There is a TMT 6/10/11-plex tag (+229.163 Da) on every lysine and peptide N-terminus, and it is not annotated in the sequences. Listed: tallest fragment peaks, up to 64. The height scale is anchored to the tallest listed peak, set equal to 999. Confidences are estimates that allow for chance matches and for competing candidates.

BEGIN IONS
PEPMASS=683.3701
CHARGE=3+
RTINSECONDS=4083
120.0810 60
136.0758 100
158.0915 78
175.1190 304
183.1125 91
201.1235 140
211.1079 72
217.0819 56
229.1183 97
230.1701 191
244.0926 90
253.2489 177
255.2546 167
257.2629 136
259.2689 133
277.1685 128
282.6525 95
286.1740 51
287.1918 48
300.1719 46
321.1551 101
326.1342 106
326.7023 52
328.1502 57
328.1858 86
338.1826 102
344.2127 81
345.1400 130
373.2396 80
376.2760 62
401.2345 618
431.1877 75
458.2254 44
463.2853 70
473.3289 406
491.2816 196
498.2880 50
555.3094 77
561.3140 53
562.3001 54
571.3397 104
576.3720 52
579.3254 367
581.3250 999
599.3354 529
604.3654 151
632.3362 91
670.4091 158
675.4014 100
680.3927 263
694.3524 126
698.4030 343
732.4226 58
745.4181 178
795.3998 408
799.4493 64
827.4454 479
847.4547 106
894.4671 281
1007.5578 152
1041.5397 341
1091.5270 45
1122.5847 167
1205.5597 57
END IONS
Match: GNPTVEVDLVTDQLYR (0.99)
Formula: C87[13C]4H147N22[15N]O30 | Calculated mass: 2047.0789 Da | Precursor mass error: +4.7 ppm | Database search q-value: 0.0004 | Protein match: phosphopyruvate hydratase (KIW84_010695, A0A9D4YKS0) | Organism: Pisum sativum | Observed mass: 2047.088 Da | Residues the ladder does not order: Q13-L14
Interpreted peaks: b4-H2O = 581.33 | b2 = 401.23 | b4 = 599.34 | b6 = 827.45 | y6 = 795.40 | y4 = 579.33 | b5 = 698.40 | b8 = 1041.54 | y1 = 175.12 | y7 = 894.47 | b5-H2O = 680.39 | cleaved tag = 230.17 | y9 = 1122.58 | a5 = 670.41 | y8 = 1007.56 | TV internal = 201.12 | TDQ internal = 345.14 | y5 = 694.35 | a4 = 571.34 | y2 = 338.18 | y2-NH3 = 321.16 | imm Y = 136.08 | VE internal = 229.12 | TV-H2O internal = 183.11 | DQ internal = 244.09 | VEV internal = 328.19 | a2 = 373.24 | y1-NH3 = 158.09 | VE-H2O internal = 211.11 | a6 = 799.45 | TD internal = 217.08 | y4-NH3 = 562.30 | y4-H2O = 561.31 | b3 = 498.29 | b1 = 287.19 | TDQL internal = 458.23

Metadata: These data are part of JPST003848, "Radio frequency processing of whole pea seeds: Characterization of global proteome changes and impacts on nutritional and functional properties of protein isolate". The origin of the sample is Lathyrus oleraceus subsp. oleraceus. Recorded for this sample: material: seed protein isolate. enzyme=trypsin. The instrument used was Q Exactive.